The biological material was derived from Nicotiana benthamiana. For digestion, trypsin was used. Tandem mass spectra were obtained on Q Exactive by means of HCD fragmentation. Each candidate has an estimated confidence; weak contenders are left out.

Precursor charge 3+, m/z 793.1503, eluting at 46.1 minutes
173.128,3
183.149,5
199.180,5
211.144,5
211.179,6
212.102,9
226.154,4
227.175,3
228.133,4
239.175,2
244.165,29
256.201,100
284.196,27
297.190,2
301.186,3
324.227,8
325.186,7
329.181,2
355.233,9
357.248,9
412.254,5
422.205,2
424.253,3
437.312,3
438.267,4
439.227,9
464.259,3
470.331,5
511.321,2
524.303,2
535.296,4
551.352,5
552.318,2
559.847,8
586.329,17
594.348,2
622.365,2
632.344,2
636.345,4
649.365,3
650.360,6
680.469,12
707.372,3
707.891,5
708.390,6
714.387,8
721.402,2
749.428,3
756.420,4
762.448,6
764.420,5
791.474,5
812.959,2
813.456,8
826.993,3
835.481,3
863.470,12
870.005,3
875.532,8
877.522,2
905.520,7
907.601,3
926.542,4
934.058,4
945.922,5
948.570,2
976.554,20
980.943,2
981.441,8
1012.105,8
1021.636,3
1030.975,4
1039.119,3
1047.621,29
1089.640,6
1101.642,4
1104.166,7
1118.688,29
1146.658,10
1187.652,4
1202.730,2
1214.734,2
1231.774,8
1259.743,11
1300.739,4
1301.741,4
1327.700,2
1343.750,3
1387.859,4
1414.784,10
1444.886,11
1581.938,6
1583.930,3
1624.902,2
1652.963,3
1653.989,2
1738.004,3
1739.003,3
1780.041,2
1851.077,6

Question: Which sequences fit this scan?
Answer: [+57.0215]-LLAGVTIAHGGVLPNINPILLPK - 85% / something unlisted - 15%

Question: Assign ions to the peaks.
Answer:
ion	m/z
internal-LP-CO	183.149
internal-IL-CO	199.180
internal-LP	211.144
internal-PN	212.102
y2-H2O+	226.154
internal-IL	227.175
internal-NI	228.133
y2+	244.165
a2+	256.201
b2+	284.196
internal-PIL	324.227
internal-LPN	325.186
internal-AGVT	329.181
b3+	355.233
y3+	357.248
b4+	412.254
internal-VLPN	424.253
internal-PILL	437.312
internal-LPNI	438.267
internal-PNIN	439.227
y4+	470.331
b5+	511.321
b11++	524.303
y10++	559.847
internal-PNINPI	649.365
y6+	680.469
y15++	791.474
y16++	826.993
y8+	907.601
y18++	934.058
y20++	1012.105
y9+	1021.636
y21++	1047.621
y22++	1104.166
y10+	1118.688
b12+	1146.658
y11+	1231.774
b13+	1259.743
y13+	1387.859
y14+	1444.886
y15+	1581.938
b16+	1583.930

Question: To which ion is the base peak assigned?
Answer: For m/z 256.201, the assignment is a2+: the first 2 residues (LL), charge 1+, minus CO.

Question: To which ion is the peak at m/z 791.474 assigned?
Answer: Peak at m/z 791.474, assigned y15++: the last 15 residues (HGGVLPNINPILLPK), charge 2+.